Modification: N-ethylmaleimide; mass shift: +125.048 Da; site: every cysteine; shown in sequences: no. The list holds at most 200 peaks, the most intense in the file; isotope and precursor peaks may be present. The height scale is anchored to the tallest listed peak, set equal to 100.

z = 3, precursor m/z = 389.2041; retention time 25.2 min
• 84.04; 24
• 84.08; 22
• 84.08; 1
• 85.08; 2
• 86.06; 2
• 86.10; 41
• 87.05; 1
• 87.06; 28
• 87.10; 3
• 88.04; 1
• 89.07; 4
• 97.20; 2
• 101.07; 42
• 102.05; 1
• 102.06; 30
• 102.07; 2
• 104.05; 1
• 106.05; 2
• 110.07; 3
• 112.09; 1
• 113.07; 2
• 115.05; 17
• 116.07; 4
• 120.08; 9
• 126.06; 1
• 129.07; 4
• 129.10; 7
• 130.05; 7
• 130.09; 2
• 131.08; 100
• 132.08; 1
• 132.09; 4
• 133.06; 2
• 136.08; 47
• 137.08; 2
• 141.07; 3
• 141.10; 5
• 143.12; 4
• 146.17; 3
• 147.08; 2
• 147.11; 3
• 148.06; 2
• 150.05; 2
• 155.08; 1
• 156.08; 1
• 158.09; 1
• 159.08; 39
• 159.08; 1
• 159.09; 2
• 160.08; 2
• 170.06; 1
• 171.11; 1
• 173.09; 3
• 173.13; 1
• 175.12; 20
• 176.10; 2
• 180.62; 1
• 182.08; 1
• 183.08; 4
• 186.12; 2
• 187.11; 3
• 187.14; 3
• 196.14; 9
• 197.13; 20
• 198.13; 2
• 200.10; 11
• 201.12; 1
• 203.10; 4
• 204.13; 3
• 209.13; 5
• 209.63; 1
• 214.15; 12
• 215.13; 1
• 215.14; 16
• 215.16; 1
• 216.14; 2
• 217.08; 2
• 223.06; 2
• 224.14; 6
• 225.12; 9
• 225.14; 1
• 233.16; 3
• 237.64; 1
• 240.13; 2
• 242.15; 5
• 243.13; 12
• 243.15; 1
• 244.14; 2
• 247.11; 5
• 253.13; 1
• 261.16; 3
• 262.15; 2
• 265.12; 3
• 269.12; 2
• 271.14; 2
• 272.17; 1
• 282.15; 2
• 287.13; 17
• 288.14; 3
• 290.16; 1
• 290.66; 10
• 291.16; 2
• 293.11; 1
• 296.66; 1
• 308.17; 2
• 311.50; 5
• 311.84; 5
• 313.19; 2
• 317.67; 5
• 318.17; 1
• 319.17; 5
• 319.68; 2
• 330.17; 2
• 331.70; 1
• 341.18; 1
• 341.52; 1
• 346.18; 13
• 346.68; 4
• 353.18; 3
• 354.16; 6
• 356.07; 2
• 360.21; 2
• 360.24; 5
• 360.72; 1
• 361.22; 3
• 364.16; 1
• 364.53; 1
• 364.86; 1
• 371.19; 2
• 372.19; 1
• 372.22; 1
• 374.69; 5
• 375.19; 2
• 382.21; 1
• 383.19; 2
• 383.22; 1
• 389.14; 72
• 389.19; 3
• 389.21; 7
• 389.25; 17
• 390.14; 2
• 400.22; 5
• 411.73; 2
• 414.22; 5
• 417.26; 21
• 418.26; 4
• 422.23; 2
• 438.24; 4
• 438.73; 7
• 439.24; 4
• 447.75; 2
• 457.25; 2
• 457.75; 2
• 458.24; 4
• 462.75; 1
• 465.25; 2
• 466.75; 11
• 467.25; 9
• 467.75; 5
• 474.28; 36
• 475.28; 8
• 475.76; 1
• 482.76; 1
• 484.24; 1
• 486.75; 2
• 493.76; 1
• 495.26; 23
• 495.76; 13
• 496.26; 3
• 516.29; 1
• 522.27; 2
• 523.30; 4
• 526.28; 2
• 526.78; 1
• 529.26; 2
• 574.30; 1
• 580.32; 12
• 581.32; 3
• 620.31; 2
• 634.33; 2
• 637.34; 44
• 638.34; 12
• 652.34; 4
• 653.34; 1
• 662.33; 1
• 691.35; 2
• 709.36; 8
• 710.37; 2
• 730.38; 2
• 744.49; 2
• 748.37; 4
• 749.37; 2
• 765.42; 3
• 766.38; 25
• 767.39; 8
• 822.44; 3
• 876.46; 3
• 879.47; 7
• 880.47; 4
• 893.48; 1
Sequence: SAQLEYGK(gg)R [0.99]
Calculated monoisotopic mass: 1164.5887 Da
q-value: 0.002
Precursor neutral mass: 1164.590 Da
Interpreted peaks:
- y1, 175.12
- y2, 417.26
- y2 2+, 209.13
- y3, 474.28
- y3 2+, 237.64
- y4, 637.34
- y4 2+, 319.17
- y5, 766.38
- y6, 879.47
- b2, 159.08
- b3, 287.13
- b4, 400.22
- b5, 529.26
- y1-NH3, 158.09
- y3-NH3, 457.25
- y4-NH3, 620.31
- y5-H2O, 748.37
- y5-H2O 2+, 374.69
- y7-H2O 2+, 495.26
- b2-H2O, 141.07
- b3-H2O, 269.12
- b4-H2O, 382.21
- b4-NH3, 383.19
- a2, 131.08
- a4, 372.22
- internal-AQ, 200.10
- internal-QL-CO, 214.15
- internal-LE-CO, 215.14
- internal-LE-H2O, 225.12
- internal-QL, 242.15
- internal-LE, 243.13
- internal-EY-CO, 265.12
- internal-EY, 293.11
- internal-AQL, 313.19
- internal-QLE-H2O, 353.18
- internal-QLE, 371.19
- immonium E-H2O, 84.04
- immonium L/I, 86.10
- immonium Q, 101.07
- immonium E, 102.06
- immonium R-NH3, 112.09
- immonium Y, 136.08
- immonium L/I M+1, 87.10
- immonium Q M+1, 102.07
- a2 M+1, 132.09
- immonium Y M+1, 137.08
- b2 M+1, 160.08
- y2 2+ M+1, 209.63
- internal-QL-CO M+1, 215.16
- internal-LE-CO M+1, 216.14
- internal-LE M+1, 244.14
- b3 M+1, 288.14
- y4 2+ M+1, 319.68
- internal-QLE M+1, 372.19
- y5-H2O 2+ M+1, 375.19
- y2 M+1, 418.26
- y3 M+1, 475.28
- y7-H2O 2+ M+1, 495.76
- y7-H2O 2+ M+2, 496.26
- y4 M+1, 638.34
- y5 M+1, 767.39
- y6 M+1, 880.47

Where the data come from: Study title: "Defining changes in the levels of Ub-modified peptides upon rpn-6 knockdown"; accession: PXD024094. Sampled organism(s): Caenorhabditis elegans. The sample: material: whole worms; genotype: wild type; time: day 5 of adulthood; extract: diGly (K-ε-GG) peptide enrichment; treatment: rpn-6 RNAi. Digest: trypsin. The peptide ions were fragmented by HCD; the mass spectrometer was Q Exactive HF.